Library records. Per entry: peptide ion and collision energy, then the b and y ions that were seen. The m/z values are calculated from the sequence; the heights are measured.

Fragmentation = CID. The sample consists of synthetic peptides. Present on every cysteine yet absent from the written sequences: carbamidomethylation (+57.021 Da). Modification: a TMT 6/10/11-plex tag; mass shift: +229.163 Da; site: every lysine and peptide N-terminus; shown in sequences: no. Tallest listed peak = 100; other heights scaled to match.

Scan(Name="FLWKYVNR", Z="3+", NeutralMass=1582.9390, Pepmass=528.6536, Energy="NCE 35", x=np.array([175.119, 289.162, 377.239, 388.230, 454.779, 490.323, 517.334, 547.819, 551.294, 598.865, 604.361, 648.399, 676.402, 705.421, 1033.660]), RelativeIntensity=np.array([8, 2, 11, 2, 4, 10, 57, 13, 5, 56, 27, 33, 4, 100, 1]), ion=["y1", "y2", "b1", "y3", "y5++", "b2", "b4++", "y6++", "y4", "b5++", "y7++", "b6++", "b3", "b7++", "b4"])

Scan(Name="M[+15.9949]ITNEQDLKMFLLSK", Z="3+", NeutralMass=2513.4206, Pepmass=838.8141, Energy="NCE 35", x=np.array([376.276, 463.308, 576.392, 689.476, 719.467, 774.429, 913.483, 962.481, 967.585, 970.025, 1013.076, 1026.567, 1070.083, 1077.508]), RelativeIntensity=np.array([25, 25, 25, 12, 100, 25, 25, 12, 12, 12, 50, 12, 25, 25]), ion=["y1", "y2", "y3", "y4", "y8++", "b9++", "b11++", "b6", "y6", "b12++", "y13++", "b13++", "b14++", "b7"])

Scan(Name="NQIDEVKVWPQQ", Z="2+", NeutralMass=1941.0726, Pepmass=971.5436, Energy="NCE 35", x=np.array([344.213, 372.188, 472.272, 557.335, 558.267, 585.356, 643.379, 679.369, 692.914, 700.383, 785.953, 829.425, 834.480, 898.509, 928.494, 1014.593, 1113.662, 1242.704, 1285.752, 1357.731, 1384.820, 1470.815, 1570.899]), RelativeIntensity=np.array([3, 9, 7, 3, 9, 5, 27, 2, 48, 32, 100, 10, 9, 36, 12, 10, 5, 16, 11, 4, 21, 2, 28]), ion=["b1", "y3", "b2", "y7++", "y4", "b3", "b7++", "y9++", "b8++", "b4", "b9++", "b5", "b10++", "b11++", "b6", "y6", "y7", "y8", "b7", "y9", "b8", "y10", "b9"])

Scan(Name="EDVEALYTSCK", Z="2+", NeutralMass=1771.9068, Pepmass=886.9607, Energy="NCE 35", x=np.array([359.213, 376.276, 474.240, 536.306, 573.308, 623.338, 702.351, 724.386, 773.388, 1000.534, 1049.535, 1071.571, 1150.583, 1200.613, 1237.615, 1299.682, 1397.646, 1414.708]), RelativeIntensity=np.array([14, 20, 92, 23, 20, 39, 65, 55, 100, 55, 37, 59, 15, 39, 6, 63, 8, 24]), ion=["b1", "y1", "b2", "y2", "b3", "y3", "b4", "y4", "b5", "y6", "b7", "y7", "b8", "y8", "b9", "y9", "b10", "y10"])

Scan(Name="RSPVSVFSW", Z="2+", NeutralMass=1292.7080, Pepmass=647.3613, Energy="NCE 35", x=np.array([205.097, 292.129, 335.216, 378.732, 386.271, 428.266, 439.198, 473.303, 501.800, 538.266, 545.316, 570.356, 625.298, 669.424, 756.457, 821.419, 855.525, 908.451, 1002.593, 1089.625]), RelativeIntensity=np.array([10, 25, 5, 19, 6, 36, 5, 5, 86, 3, 100, 2, 14, 11, 8, 6, 35, 2, 36, 12]), ion=["y1", "y2", "b4++", "b5++", "b1", "b6++", "y3", "b2", "b7++", "y4", "b8++", "b3", "y5", "b4", "b5", "y7", "b6", "y8", "b7", "b8"])

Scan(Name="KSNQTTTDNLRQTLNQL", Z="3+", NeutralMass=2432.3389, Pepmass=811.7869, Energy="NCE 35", x=np.array([374.203, 394.755, 458.784, 487.287, 509.308, 550.315, 559.832, 587.428, 588.335, 610.356, 667.869, 716.394, 724.891, 759.400, 781.433, 788.503, 859.484, 872.495, 916.562, 923.966, 974.037, 985.579, 1017.609, 1030.579, 1087.600, 1099.622, 1151.629, 1214.649, 1315.696, 1334.732, 1416.744, 1517.792]), RelativeIntensity=np.array([3, 7, 24, 7, 24, 3, 17, 7, 7, 10, 83, 14, 79, 59, 24, 7, 24, 14, 7, 14, 21, 7, 10, 65, 100, 38, 14, 7, 10, 7, 7, 3]), ion=["y3", "b3++", "b4++", "y4", "b5++", "y9++", "b6++", "b1", "y5", "b7++", "b8++", "y6", "b9++", "y13++", "b10++", "b3", "b11++", "y7", "b4", "y16++", "b13++", "y8", "b5", "b14++", "b15++", "y9", "b16++", "y10", "y11", "b8", "y12", "y13"])

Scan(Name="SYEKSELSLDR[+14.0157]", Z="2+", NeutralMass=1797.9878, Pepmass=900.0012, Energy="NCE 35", x=np.array([317.202, 417.246, 480.266, 504.278, 527.303, 591.824, 595.851, 609.308, 617.362, 648.366, 660.372, 691.882, 741.904, 746.404, 748.424, 805.938, 833.436, 966.566, 1053.598, 1182.641, 1190.694, 1295.725, 1319.737, 1382.757, 1482.800, 1495.841, 1610.868]), RelativeIntensity=np.array([3, 1, 3, 4, 1, 6, 14, 15, 19, 5, 5, 6, 8, 3, 10, 100, 11, 8, 4, 23, 11, 7, 4, 5, 4, 1, 60]), ion=["b1", "y3", "b2", "y4", "b5++", "b6++", "y8++", "b3", "y5", "b7++", "y9++", "b8++", "y10++", "y6", "b9++", "b10++", "y7", "b4", "b5", "b6", "y8", "b7", "y9", "b8", "y10", "b9", "b10"])